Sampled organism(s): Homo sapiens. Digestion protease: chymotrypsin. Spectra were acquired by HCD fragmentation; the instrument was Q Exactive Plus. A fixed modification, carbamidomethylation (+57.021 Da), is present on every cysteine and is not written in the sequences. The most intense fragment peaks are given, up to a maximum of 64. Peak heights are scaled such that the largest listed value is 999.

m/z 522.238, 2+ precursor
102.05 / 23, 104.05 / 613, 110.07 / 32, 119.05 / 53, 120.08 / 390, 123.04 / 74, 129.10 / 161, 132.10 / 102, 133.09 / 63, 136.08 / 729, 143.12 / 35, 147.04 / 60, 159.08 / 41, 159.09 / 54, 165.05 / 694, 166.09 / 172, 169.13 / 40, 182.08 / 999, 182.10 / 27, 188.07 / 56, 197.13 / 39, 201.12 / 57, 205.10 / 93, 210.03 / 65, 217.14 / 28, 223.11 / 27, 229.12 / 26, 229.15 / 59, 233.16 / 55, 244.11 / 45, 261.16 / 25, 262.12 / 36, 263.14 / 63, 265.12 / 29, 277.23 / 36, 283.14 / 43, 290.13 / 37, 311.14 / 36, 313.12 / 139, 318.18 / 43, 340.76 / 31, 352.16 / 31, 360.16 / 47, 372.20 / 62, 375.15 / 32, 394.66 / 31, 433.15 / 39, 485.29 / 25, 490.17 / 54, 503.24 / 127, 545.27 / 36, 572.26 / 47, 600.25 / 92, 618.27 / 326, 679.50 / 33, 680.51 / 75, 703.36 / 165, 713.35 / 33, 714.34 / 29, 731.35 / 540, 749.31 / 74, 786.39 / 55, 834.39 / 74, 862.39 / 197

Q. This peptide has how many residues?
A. Residue count: 8.

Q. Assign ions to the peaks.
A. 182.08: y1 +Y; 313.12: y2 +M; 372.20: b3 +KGW; 503.24: b4 +M; 618.27: b5 +D; 731.35: b6 +I; 862.39: b7 +M; 600.25: b5-H2O; 713.35: b6-H2O; 703.36: a6; 834.39: a7; 201.12: int. DI-CO; 229.12: int. DI; 244.11: int. GW; 360.16: int. MDI; 375.15: int. GWM; 433.15: int. WMD; 490.17: int. GWMD; 104.05: M immonium; 136.08: Y immonium; 159.09: W immonium

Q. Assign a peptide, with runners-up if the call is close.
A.
- KGWMDIMY (99%)

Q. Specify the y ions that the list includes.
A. y1 and y2.

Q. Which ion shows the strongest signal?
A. At m/z 182.08: y1, corresponding to the last residue (Y), charge 1+.

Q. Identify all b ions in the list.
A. b3, b4, b5, b6 and b7.

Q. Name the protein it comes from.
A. Sodium channel protein type 10 subunit alpha (SCN10A, Q9Y5Y9), residues 1367 to 1374 (not unique: other genes encoding it, 6).